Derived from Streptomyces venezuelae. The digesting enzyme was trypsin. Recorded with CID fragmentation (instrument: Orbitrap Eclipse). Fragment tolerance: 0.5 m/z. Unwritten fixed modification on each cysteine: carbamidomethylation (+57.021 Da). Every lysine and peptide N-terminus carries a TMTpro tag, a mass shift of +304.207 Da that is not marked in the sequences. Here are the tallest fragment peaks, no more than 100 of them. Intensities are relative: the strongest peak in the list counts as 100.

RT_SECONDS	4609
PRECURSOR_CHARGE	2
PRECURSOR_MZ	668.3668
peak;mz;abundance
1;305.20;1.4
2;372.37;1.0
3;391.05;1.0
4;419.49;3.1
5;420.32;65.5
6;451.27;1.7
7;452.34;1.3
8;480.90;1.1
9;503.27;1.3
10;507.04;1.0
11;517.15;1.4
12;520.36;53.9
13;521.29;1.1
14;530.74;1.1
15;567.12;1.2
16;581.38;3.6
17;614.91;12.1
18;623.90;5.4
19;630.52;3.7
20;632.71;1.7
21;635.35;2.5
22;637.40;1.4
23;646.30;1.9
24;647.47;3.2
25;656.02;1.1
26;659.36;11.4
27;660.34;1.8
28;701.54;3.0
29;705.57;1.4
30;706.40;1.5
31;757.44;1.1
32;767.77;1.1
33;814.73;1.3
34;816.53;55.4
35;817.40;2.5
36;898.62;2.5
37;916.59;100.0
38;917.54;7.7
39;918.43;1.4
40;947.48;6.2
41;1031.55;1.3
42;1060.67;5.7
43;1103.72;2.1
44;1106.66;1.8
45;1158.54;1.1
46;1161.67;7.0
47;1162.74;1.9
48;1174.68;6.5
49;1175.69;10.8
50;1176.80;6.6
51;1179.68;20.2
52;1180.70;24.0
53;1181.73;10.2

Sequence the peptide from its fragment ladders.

The precursor's neutral mass is 1334.719 Da, given m/z 668.3668 and charge 2+.

We read the y series from the C-terminus, starting from water plus a proton (19.018):
y 520.36: +501.34 = a stretch that the mass alone does not identify
y 635.35: +114.99 = D
y 916.59: +281.24 = a stretch that the mass alone does not identify
From the last y ion up to MH+: 419.14 = D with the terminal +304.21

b ladder from the N-terminus, baseline proton = 1.007:
b1 420.32: +419.31 = D with the terminal +304.21
b3 630.52: +210.20 = a gap (could be L/I + P, in either order)
b4 701.54: +71.02 = A
b5 816.53: +114.99 = D
b6 947.48: +130.95 = M
b7 1060.67: +113.19 = L/I
b8 1161.67: +101.00 = T
(MH+ - H2O) less the final b ion: 156.05 = R

Reading, N- to C-terminus: D[210.20 Da]ADMLTR (unresolved stretches are given as masses). Each L may be isoleucine.

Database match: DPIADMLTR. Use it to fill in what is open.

PI accounts for the 210.20 gap (calc. 210.137).
The peptide's calculated mass is 1334.719 Da.

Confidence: very high, 99%
Ions assigned: 420.32 b1, 520.36 y4, 521.29 y4 iso1, 630.52 b3, 635.35 y5, 659.36 precursor-H2O++, 701.54 b4, 816.53 b5, 817.40 b5 iso1, 898.62 y8-H2O, 916.59 y8, 917.54 y8 iso1, 947.48 b6, 1060.67 b7, 1161.67 b8, 1162.74 b8 iso1